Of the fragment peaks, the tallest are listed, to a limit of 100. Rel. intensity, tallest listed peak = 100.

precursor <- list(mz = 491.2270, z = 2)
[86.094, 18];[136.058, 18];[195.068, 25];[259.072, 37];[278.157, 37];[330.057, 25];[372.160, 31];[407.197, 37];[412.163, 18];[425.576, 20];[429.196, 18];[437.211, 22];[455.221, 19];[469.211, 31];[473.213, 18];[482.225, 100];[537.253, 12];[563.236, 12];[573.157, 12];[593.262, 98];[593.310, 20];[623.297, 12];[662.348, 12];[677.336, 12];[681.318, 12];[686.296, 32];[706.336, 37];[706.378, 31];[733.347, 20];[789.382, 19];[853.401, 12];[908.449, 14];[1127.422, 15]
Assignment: QM[Oxidation]LGEEMK
Assignment confidence: 0.98
Next best: nothing close
PTMs: oxidation on M2
Calculated monoisotopic mass: 980.4307 Da
Mass error: +8.9 ppm
Intensity explained: 50%
From protein: Malate synthase A (aceB, P08997)
Species: Escherichia coli
Order taken from the database: Q1-M2, G4-E5, M7-K8
Assigned peaks:
immonium L/I 86.094
b2-NH3 259.072
y2 278.157
b3-NH3 372.160
y3 407.197
int LGEE 429.196
prec-H2O++ 482.225
y5 593.262
y6 706.336
y7-CH4SO 789.382

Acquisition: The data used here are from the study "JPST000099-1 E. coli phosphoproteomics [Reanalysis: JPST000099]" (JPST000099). The sample analysed here came from Escherichia coli. Conditions of this sample: extract: phosphopeptide enrichment. Protein digestion was performed with trypsin. Acquisition instrument: TripleTOF 5600.